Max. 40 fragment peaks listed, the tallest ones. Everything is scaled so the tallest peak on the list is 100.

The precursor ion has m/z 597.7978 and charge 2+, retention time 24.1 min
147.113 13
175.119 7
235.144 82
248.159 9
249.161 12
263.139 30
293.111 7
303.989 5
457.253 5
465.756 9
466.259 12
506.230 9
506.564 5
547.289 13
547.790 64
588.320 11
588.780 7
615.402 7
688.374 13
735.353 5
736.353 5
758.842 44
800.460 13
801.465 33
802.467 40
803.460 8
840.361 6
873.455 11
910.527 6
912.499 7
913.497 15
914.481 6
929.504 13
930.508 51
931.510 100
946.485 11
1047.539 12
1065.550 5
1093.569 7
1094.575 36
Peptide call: ASYGQGLQQSR
Chance of being right: 0.90
Mods: none
Chemical formula: C49H79N17O18
Calculated mass: 1193.5789 Da
Bond coverage: 3 of 10
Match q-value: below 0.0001
Protein: Basement membrane-specific heparan sulfate proteoglycan core protein (LAMA1, F1MEG3)
Location: 1327-1337
Precursor neutral mass: 1193.581 Da
Assignments: [(688.374, "y6"), (873.455, "y8"), (175.119, "y1"), (588.780, "precursor-H2O++")]

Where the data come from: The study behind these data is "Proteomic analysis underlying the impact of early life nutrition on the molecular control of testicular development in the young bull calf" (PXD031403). Species sampled: Bos taurus. Experimental condition: material: testes parenchyma. Enzymatic digestion was performed using trypsin. Precursors were fragmented using HCD; instrument: Q Exactive.